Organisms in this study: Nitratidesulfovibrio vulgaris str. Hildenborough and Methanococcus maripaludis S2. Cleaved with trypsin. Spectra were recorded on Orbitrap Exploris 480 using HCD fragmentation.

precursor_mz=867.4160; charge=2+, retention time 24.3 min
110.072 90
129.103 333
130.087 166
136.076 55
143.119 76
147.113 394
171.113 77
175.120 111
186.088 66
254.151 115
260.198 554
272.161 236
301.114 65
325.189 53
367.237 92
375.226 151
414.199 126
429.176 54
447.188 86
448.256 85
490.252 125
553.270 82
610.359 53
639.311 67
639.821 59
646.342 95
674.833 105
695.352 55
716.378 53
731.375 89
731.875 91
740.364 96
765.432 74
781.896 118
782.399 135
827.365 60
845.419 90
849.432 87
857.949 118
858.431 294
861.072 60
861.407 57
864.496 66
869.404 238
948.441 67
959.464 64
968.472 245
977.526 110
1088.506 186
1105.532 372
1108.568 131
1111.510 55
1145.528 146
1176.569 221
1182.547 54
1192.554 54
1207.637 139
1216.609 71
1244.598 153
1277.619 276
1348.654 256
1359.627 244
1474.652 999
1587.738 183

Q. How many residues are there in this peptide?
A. 15 residues in total.

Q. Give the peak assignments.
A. 147.113: y1 +K | 260.198: y2 +I | 375.226: y3 +D | 490.252: y4 +D | 646.342: y6 +GV | 447.188: b4 | 716.378: b6 +IR | 845.419: b7 +E | 959.464: b8 +N | 1088.506: b9 +E | 1145.528: b10 +G | 1244.598: b11 +V | 1359.627: b12 +D | 1474.652: b13 +D | 1587.738: b14 +I | 129.103: y1-H2O | 130.087: y1-NH3 | 429.176: b4-H2O | 1216.609: a11 | 301.114: internal NEG | 136.076: immonium Y

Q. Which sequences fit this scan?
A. (pyro)-QYATIRENEGVDDIK (high, 90%)
Likely co-fragmented peptide: GITIATAHVEYETATR, 2+, precursor 866.95. Ions: 171.113: b2 | 175.120: y1 | 272.161: b3 | 448.256: y4 | 740.364: y6 | 765.432: b8 | 864.496: b9 | 869.404: y7 | 968.472: y8 | 1105.532: y9 | 1176.569: y10 | 1277.619: y11 | 1348.654: y12